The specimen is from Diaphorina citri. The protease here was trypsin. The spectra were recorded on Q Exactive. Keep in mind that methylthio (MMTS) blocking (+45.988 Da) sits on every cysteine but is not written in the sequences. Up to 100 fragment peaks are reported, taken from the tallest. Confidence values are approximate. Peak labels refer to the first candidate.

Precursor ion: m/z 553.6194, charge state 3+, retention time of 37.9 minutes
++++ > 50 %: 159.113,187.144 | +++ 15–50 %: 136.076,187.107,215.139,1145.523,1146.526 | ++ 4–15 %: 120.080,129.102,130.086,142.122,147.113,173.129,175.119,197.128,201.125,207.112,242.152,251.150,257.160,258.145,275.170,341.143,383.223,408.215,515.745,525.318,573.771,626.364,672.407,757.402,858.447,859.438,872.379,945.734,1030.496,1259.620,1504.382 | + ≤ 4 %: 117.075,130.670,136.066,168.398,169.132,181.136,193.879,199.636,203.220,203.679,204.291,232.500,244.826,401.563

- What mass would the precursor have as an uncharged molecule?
  Using (m/z − 1.00728) × 3, the mass is 1657.836 Da.

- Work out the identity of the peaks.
  159.113 a2; 187.144 IT-CO internal; 187.107 b2; 215.139 IT internal; 1146.526 y10 iso1; 1145.523 y10; 147.113 y1; 1030.496 y9; 129.102 y1-H2O; 626.364 y5; 130.086 y1-NH3; 197.128 IT-H2O internal; 858.447 y7; 525.318 y4; 757.402 y6; 275.170 y2; 257.160 y2-H2O; 258.145 y2-NH3; 251.150 HI internal

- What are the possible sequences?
  SVITIDGDTMTHIQK
Match confidence: near certain, 99%